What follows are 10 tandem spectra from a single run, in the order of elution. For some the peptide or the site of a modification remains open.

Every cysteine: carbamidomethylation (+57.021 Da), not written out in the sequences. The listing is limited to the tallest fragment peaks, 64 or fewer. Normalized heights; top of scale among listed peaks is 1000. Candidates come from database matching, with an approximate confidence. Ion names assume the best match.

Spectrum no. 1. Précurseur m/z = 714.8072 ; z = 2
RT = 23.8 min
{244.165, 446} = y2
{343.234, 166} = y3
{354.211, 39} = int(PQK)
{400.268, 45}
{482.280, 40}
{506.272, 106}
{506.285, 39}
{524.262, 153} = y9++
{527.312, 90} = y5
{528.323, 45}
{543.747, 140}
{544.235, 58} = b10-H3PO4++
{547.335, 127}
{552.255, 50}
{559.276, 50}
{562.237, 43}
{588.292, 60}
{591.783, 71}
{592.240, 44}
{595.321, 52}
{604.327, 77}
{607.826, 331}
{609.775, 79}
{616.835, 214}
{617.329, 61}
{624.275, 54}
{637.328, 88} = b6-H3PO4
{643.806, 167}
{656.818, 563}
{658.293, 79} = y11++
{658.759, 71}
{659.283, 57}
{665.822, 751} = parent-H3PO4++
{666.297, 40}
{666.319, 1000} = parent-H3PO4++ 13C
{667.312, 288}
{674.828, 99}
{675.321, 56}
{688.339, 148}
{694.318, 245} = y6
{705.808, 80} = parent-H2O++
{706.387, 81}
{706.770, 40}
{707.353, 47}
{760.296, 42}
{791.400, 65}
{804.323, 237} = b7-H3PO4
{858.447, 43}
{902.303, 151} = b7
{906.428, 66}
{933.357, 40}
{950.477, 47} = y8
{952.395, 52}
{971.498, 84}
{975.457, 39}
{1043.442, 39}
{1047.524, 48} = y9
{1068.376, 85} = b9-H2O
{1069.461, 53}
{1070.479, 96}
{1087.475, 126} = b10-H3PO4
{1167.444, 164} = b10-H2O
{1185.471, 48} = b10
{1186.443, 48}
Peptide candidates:
1) [+42.0106]-ATS[+79.9663]PQKS[+79.9663]PSVPK: 60%
2) [+42.0106]-AT[+79.9663]SPQKS[+79.9663]PSVPK: 40%
Same sequence; the site is what is uncertain.

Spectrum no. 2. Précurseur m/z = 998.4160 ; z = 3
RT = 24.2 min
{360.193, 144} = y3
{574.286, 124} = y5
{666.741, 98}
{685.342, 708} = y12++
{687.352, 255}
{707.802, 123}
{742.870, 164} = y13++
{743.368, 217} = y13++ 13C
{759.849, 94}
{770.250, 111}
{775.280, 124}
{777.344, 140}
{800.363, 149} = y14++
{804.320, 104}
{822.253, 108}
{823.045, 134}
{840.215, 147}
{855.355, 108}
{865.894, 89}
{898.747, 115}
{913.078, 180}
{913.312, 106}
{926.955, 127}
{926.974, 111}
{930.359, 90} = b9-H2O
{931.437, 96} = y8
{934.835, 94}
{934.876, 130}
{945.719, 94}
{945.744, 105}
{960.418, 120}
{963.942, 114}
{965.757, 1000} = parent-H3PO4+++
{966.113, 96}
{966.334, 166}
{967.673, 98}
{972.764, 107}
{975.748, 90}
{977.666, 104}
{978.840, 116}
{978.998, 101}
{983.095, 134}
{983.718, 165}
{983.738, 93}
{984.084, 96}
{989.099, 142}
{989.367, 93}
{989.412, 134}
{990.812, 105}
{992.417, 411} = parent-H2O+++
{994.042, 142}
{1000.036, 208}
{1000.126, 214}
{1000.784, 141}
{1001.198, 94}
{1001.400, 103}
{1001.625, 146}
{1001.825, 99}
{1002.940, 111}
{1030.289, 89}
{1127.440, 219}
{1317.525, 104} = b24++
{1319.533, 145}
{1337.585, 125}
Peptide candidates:
1) AS[+79.9663]PSSPGRQDSDEDDGPQRVEEVDQGR: 20%
2) ASPSSPGRQDS[+79.9663]DEDDGPQRVEEVDQGR: 20%
3) ASPSS[+79.9663]PGRQDSDEDDGPQRVEEVDQGR: 15%
4) ASPS[+79.9663]SPGRQDSDEDDGPQRVEEVDQGR: 5%
Same sequence; the site is what is uncertain.

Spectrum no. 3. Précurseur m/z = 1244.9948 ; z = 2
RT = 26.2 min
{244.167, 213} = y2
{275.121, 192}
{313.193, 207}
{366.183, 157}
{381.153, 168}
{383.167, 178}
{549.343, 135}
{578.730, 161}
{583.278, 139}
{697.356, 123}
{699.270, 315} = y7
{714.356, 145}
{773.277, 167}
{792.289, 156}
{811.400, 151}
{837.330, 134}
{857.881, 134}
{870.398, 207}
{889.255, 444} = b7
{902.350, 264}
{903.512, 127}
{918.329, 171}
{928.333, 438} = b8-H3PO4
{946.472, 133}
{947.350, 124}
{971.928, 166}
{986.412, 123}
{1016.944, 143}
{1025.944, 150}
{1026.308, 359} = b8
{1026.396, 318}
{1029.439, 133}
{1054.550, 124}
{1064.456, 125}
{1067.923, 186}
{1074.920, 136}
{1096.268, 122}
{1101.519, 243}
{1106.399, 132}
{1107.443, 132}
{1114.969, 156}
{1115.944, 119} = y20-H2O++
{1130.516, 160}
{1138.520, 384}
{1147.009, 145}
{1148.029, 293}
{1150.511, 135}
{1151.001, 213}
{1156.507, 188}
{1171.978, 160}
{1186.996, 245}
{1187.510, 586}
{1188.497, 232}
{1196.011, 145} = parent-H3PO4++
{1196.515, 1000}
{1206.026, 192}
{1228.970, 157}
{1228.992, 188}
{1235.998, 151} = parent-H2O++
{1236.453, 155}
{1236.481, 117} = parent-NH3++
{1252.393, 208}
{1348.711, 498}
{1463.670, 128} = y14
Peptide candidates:
1) [-17.0265]-QESCS[+79.9663]PHHPQVLAQQGSGSS[+79.9663]PK: 40%
2) [-17.0265]-QESCS[+79.9663]PHHPQVLAQQGSGS[+79.9663]SPK: 5%
3) [-17.0265]-QES[+79.9663]CSPHHPQVLAQQGSGSS[+79.9663]PK: 5%
Same sequence; the site is what is uncertain.

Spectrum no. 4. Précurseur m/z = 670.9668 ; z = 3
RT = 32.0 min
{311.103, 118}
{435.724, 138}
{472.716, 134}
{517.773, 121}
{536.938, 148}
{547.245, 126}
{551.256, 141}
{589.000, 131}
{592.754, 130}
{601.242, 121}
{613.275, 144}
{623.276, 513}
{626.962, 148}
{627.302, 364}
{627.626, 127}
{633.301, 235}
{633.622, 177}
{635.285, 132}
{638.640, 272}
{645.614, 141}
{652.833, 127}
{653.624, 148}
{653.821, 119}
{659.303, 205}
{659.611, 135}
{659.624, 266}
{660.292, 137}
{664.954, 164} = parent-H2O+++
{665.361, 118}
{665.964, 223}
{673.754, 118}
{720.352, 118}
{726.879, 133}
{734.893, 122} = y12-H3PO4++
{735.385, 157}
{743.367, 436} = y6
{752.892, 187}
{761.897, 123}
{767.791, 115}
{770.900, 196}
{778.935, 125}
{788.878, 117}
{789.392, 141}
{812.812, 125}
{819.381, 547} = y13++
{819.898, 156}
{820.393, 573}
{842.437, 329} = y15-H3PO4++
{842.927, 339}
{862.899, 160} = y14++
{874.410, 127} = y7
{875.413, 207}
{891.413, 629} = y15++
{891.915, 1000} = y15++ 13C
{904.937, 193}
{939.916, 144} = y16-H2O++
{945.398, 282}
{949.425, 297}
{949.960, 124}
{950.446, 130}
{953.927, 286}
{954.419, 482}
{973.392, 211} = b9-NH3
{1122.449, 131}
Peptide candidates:
1) NDGSAERPYFMSS[+79.9663]TLKK: 40%
2) NDGSAERPYFMSST[+79.9663]LKK: 30%
3) NDGSAERPYFMS[+79.9663]STLKK: 20%
Same sequence; the site is what is uncertain.

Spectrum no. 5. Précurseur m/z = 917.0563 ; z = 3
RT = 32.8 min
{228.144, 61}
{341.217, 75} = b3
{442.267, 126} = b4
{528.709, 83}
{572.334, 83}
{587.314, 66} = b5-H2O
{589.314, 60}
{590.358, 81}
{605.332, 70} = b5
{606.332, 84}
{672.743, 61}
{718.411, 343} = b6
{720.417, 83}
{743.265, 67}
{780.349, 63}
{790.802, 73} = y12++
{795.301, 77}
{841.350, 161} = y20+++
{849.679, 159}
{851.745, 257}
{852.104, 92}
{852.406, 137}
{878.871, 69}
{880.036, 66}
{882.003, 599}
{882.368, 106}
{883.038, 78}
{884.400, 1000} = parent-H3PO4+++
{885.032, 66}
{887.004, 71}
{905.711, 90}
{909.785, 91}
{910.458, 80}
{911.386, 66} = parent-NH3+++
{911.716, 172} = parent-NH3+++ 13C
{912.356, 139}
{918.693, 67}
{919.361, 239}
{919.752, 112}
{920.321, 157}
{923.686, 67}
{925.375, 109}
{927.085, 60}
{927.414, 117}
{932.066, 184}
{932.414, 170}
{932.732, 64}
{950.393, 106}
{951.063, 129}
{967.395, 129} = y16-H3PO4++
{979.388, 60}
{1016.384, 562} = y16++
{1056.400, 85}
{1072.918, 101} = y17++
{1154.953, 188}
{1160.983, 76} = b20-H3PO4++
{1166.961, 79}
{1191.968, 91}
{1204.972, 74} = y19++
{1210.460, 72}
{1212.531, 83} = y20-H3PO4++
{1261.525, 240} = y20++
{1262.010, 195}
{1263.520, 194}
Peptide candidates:
1) VQLTYLPHGCPKTSS[+79.9663]EEEDS[+79.9663]RR: 30%
2) VQLTYLPHGCPKTS[+79.9663]SEEEDS[+79.9663]RR: 25%
3) VQLTYLPHGCPKTS[+79.9663]S[+79.9663]EEEDSRR: 10%
4) VQLTYLPHGCPKT[+79.9663]SSEEEDS[+79.9663]RR: 10%
Same sequence; the site is what is uncertain.

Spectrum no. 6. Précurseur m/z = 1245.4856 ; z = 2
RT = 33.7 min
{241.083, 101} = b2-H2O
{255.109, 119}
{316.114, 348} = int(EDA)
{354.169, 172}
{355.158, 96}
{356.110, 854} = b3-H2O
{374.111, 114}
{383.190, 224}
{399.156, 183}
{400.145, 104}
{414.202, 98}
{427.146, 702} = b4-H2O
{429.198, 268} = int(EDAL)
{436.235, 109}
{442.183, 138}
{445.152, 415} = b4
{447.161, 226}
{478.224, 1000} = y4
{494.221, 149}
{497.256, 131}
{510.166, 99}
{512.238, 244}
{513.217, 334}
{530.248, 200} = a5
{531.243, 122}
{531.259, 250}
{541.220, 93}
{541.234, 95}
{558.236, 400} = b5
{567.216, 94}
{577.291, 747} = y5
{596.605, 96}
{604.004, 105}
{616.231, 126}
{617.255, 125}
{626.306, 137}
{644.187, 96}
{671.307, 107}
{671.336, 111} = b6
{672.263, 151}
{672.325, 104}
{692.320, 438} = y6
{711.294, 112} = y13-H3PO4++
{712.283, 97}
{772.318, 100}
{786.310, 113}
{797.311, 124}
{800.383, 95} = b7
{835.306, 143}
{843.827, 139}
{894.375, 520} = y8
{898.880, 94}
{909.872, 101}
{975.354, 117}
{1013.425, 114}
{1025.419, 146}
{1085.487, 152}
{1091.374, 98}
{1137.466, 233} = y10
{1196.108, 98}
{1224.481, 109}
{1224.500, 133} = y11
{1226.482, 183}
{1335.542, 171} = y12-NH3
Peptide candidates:
1) EEDALLENGS[+79.9663]QSNESDDVSTDR: 98%
Calculated monoisotopic mass: 2488.9715 Da

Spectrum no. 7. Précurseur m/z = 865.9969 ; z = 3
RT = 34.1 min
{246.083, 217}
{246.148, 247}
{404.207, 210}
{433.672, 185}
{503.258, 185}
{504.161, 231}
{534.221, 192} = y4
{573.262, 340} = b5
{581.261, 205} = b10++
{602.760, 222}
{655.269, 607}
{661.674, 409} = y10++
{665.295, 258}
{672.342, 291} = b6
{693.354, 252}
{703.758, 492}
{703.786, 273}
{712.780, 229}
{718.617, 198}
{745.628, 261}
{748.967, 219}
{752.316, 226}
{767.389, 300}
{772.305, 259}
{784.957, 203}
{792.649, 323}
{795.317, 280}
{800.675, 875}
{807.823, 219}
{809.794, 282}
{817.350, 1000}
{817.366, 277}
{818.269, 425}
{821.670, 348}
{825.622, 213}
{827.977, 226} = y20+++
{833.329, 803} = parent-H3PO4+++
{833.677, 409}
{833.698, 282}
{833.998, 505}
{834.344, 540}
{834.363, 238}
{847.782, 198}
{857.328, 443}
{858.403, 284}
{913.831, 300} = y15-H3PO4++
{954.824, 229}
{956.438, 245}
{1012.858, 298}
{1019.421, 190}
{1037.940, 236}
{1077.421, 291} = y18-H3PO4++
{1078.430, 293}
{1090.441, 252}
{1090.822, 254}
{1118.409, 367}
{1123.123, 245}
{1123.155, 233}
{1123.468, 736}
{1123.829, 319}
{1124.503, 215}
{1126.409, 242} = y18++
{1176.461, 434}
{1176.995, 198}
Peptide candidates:
1) NMVDLVNTHHLHS[+79.9663]SS[+79.9663]DDEDDR: 35%
2) NMVDLVNTHHLHS[+79.9663]S[+79.9663]SDDEDDR: 25%
3) NMVDLVNTHHLHSS[+79.9663]S[+79.9663]DDEDDR: 25%
Same sequence; the site is what is uncertain.

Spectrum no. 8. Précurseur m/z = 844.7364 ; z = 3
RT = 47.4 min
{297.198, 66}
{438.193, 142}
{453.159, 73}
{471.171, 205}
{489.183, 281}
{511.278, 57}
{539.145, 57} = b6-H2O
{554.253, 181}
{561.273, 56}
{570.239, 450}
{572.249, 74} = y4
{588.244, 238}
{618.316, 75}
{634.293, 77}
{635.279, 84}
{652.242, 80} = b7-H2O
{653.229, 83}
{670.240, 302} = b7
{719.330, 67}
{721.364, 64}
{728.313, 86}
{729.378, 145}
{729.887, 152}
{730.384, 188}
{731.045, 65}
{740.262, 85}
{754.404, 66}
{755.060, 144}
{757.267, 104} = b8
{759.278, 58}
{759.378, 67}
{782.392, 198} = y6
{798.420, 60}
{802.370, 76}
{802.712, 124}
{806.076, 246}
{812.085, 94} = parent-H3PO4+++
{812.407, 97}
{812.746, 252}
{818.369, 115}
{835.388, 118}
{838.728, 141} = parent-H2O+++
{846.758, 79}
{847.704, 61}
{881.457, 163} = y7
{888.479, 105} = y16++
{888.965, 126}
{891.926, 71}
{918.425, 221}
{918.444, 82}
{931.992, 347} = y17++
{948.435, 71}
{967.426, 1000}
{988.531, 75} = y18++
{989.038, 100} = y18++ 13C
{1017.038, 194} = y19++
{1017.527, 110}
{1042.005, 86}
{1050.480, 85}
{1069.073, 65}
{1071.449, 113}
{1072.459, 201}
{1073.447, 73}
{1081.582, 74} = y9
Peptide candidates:
1) S[+79.9663]SSGTGLSSPPLATQTVVPLQHCK: 45%
2) SS[+79.9663]SGTGLSSPPLATQTVVPLQHCK: 20%
3) SSS[+79.9663]GTGLSSPPLATQTVVPLQHCK: 20%
Same sequence; the site is what is uncertain.

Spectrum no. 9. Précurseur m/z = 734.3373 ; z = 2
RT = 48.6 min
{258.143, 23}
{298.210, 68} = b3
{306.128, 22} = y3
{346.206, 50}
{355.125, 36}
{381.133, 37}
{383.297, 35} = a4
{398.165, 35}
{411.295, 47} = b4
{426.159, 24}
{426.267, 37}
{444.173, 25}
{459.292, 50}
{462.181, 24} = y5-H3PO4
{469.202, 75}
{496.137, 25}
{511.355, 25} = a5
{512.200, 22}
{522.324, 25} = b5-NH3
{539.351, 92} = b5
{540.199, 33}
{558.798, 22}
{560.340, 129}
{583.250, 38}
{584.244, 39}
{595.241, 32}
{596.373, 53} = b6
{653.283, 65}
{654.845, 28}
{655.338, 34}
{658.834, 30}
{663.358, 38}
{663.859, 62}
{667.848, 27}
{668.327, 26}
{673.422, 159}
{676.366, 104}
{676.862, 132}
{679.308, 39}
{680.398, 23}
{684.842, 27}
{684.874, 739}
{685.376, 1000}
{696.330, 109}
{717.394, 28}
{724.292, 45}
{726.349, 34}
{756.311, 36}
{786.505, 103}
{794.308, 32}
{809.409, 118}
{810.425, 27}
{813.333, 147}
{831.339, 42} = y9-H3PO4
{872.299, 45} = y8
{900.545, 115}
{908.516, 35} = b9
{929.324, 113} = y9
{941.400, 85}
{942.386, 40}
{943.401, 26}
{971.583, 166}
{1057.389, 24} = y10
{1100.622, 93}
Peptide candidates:
1) ALLLQGPSQS[+79.9663]SSEA: 45%
2) ALLLQGPSQSS[+79.9663]SEA: 35%
3) ALLLQGPSQSSS[+79.9663]EA: 5%
Same sequence; the site is what is uncertain.

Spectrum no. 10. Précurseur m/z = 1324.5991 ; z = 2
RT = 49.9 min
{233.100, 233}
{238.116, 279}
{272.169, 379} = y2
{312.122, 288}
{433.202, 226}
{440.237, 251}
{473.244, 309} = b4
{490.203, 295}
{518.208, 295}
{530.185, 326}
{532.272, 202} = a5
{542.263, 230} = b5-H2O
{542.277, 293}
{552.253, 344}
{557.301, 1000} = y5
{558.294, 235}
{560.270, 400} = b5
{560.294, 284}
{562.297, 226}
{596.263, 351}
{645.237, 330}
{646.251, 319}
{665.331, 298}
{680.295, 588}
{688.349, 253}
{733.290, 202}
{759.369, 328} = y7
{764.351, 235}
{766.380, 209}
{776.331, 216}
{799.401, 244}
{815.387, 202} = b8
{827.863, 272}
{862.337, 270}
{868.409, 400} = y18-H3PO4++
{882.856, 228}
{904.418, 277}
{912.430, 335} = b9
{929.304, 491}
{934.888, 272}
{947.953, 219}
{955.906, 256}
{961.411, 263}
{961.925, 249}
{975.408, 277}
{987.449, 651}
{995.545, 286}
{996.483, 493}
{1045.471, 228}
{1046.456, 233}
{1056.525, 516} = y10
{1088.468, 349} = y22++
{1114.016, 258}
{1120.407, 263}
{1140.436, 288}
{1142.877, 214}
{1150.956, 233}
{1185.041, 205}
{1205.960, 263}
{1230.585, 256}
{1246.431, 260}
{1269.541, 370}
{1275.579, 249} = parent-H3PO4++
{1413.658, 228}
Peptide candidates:
1) MEVLSPASPGGLS[+79.9663]DGNPSLSDPSTPR: 90%
Calculated monoisotopic mass: 2647.1837 Da

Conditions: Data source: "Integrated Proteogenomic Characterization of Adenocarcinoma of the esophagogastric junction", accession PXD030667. The sample was taken from Homo sapiens. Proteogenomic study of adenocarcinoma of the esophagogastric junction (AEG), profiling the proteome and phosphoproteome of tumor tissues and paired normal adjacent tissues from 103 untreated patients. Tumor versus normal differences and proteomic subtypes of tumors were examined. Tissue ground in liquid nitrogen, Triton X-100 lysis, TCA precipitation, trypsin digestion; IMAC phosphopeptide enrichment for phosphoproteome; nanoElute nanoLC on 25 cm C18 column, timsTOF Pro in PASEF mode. Peptides were generated by digestion with trypsin.